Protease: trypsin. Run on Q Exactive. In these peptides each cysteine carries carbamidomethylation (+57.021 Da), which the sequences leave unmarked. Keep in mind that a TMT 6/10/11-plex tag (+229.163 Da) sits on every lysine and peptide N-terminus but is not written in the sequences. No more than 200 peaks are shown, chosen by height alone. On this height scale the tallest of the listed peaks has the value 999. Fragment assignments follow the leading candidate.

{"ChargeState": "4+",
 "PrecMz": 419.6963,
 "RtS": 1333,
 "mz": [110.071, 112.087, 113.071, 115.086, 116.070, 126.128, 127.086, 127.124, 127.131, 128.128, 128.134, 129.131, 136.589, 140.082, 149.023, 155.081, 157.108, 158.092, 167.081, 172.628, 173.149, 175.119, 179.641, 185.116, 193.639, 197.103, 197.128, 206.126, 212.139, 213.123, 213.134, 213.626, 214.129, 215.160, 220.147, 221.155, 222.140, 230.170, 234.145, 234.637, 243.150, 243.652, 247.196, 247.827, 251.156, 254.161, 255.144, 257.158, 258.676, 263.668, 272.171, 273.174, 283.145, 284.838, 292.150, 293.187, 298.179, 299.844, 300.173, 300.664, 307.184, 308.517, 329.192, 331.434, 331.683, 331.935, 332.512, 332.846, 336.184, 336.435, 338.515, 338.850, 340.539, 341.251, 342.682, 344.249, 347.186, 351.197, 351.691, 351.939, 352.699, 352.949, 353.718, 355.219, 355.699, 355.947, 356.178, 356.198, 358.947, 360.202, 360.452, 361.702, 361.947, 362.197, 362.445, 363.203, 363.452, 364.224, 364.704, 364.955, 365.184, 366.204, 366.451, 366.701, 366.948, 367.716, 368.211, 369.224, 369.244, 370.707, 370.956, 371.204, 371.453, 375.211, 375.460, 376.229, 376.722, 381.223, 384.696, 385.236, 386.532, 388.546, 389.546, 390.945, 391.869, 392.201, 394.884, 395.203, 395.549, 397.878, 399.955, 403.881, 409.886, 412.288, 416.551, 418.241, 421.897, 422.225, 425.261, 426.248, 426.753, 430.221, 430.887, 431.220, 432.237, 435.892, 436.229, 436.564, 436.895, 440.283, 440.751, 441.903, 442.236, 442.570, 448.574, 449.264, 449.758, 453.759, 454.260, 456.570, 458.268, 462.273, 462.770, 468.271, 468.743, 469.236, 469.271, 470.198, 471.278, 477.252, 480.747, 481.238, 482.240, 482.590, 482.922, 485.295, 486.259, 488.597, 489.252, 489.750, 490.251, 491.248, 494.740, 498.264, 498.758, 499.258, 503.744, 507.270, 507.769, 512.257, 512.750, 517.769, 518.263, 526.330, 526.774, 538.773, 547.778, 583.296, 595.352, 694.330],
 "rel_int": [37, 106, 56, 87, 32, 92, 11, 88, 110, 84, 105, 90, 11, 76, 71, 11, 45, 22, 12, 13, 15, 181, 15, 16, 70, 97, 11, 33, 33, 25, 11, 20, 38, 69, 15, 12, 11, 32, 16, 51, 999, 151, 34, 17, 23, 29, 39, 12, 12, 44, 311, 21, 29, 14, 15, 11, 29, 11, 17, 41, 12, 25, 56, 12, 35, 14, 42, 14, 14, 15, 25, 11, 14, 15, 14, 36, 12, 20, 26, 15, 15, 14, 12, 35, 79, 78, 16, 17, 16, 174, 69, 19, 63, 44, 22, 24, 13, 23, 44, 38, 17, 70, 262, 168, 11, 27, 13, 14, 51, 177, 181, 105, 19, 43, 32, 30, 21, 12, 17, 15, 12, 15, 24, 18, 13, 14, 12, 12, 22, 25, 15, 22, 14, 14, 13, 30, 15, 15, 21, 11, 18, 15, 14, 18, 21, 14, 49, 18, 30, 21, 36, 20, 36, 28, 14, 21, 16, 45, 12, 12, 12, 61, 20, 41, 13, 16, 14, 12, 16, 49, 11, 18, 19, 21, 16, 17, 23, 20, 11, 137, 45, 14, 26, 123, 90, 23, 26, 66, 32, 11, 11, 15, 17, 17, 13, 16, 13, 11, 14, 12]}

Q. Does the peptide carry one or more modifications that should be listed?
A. Yes, the peptide has phosphorylation on S3 and phosphorylation on S4.

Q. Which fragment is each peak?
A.
ion	m/z
imm(R-NH3)	112.087
reporter	126.128
reporter	127.124
reporter	127.131
reporter	128.128
reporter	128.134
reporter	129.131
y2(2+)	136.589
y1-H2O	157.108
y1-NH3	158.092
y1	175.119
b1(2+)	193.639
y3-NH3(2+)	206.126
tag ion	230.170
y4-NH3(2+)	234.637
y4(2+)	243.150
y4(2+) iso1	243.652
y2-H2O	254.161
y2-NH3	255.144
b3-H3PO4(2+)	263.668
y2	272.171
y2 iso1	273.174
y5-NH3(2+)	292.150
y5(2+)	300.664
y6-H2O(2+)	356.178
y6(2+)	365.184
precursor-H3PO4(4+)	395.203
b2-NH3	440.283
y4-NH3	468.271
y4-NH3 iso1	469.271
y4	485.295
b3-H3PO4	526.330
y5-NH3	583.296

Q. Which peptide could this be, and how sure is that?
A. RAS(+79.97)S(+79.97)REDGRPR
Certainty: very strong
Alternatives: none found

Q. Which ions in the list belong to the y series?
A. y1, y2, y4, y5 and y6.

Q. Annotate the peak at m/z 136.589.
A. The peak at m/z 136.589 is assigned to y2(2+), which represents the last 2 residues (PR), charge 2+.

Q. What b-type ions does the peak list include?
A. b1.